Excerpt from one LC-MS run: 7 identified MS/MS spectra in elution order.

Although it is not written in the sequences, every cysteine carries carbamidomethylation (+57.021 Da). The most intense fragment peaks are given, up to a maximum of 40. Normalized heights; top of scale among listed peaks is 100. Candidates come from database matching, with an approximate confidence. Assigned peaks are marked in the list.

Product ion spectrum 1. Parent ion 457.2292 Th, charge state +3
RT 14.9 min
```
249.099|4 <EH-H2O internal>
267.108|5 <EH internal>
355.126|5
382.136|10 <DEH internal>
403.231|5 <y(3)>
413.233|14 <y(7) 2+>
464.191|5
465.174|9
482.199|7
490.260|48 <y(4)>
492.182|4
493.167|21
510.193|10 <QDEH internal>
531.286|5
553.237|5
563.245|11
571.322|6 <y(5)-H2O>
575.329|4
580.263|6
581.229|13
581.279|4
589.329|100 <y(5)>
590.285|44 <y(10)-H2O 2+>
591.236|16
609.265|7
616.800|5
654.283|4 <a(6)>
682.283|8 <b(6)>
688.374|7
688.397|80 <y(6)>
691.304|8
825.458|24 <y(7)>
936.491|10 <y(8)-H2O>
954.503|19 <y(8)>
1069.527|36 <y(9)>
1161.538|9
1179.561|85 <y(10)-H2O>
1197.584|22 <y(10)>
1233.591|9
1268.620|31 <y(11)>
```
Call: TAQDEHVVSVER (high, 99%)
PTMs: none; Cleavages seen: 9 of 11; Precursor neutral mass: 1368.666 Da

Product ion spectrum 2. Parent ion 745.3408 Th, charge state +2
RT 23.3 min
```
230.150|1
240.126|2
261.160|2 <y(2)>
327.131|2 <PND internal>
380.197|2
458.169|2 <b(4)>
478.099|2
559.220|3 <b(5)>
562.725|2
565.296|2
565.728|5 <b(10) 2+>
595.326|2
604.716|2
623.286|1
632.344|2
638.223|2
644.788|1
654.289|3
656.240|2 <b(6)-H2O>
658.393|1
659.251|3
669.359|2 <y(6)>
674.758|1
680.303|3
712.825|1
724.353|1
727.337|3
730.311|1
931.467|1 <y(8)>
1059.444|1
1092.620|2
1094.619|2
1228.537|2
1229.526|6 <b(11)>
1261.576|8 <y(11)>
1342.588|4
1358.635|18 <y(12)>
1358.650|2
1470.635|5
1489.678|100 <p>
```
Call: MPNDTDFTHAVNK (high, 99%)
PTMs: none; Cleavages seen: 7 of 12; Precursor neutral mass: 1488.667 Da

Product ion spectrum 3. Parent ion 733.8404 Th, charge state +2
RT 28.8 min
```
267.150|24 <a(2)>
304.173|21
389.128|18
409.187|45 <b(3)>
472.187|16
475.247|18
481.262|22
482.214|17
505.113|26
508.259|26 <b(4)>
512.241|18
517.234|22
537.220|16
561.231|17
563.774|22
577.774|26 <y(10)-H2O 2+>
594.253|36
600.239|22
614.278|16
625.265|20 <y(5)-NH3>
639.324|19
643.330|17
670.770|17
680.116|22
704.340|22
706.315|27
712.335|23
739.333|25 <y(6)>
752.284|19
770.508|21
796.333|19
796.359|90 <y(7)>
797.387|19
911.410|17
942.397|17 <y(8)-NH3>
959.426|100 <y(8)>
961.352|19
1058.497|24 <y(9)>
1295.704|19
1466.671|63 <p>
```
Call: FFNVYGPNEDHK (fairly high, 90%)
PTMs: none; Cleavages seen: 4 of 11; Precursor neutral mass: 1465.666 Da

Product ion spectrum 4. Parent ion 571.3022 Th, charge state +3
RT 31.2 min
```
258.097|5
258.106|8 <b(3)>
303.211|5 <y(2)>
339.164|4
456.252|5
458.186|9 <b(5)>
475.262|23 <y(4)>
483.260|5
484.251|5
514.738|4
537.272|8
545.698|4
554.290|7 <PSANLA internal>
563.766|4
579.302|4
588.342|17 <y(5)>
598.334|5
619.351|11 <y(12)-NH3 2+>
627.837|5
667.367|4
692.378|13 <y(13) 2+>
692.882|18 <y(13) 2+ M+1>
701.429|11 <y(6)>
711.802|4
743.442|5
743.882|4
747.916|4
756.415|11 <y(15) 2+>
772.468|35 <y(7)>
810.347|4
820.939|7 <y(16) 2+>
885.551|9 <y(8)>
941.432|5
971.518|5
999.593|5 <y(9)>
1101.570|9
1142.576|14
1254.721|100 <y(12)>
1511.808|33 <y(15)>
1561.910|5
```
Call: AEGAEPSANLALLGDKR (high, 99%)
PTMs: none; Cleavages seen: 12 of 16; Precursor neutral mass: 1710.885 Da

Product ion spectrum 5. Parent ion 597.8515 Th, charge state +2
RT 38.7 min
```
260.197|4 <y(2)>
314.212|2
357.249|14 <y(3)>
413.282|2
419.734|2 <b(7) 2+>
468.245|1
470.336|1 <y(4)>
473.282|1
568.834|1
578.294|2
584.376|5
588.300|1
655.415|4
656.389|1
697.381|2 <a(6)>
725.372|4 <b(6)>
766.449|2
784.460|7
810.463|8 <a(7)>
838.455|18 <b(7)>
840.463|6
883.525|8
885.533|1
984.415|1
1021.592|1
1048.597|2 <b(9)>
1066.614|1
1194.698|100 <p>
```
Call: [Gln->pyro-Glu]-QNRPVFIPLK (high, 99%)
PTMs: cyclisation to pyroglutamate on the N-terminus; Cleavages seen: 4 of 9; Precursor neutral mass: 1193.688 Da

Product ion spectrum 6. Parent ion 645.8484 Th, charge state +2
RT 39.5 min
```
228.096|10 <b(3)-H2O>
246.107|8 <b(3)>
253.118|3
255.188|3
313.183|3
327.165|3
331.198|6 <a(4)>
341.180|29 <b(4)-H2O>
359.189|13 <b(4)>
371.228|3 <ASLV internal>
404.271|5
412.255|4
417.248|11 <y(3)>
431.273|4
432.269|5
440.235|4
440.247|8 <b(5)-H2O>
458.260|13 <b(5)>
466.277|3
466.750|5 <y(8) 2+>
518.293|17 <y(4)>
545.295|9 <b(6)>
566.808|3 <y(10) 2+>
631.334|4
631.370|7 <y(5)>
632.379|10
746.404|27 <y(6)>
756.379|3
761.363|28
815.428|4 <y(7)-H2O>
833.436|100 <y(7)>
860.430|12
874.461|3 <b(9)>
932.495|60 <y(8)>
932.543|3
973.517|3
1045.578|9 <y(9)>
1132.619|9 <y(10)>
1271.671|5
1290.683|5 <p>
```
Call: SASLVSDLTLER (high, 99%)
PTMs: none; Cleavages seen: 8 of 11; Precursor neutral mass: 1289.682 Da

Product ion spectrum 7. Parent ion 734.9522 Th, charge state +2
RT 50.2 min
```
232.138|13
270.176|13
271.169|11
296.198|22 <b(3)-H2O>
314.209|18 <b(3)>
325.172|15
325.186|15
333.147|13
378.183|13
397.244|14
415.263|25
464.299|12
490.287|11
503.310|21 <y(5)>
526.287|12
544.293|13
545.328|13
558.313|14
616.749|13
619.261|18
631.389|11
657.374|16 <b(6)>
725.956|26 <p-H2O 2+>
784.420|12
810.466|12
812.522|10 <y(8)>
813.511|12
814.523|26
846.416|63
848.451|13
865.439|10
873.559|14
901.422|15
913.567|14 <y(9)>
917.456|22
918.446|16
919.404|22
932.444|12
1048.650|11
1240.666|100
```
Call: VITELTPLVVGLSK (fairly high, 90%)
PTMs: none; Cleavages seen: 4 of 13; Precursor neutral mass: 1467.890 Da

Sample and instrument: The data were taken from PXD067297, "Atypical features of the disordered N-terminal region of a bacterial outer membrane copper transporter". Species: Caulobacter vibrioides NA1000. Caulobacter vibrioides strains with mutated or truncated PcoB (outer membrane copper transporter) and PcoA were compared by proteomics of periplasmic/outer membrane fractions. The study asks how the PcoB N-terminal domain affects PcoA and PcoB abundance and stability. Sample conditions: strain: NA1000; medium: PYE. Digestion was done with trypsin. Measurements were performed with timsTOF Pro as the instrument.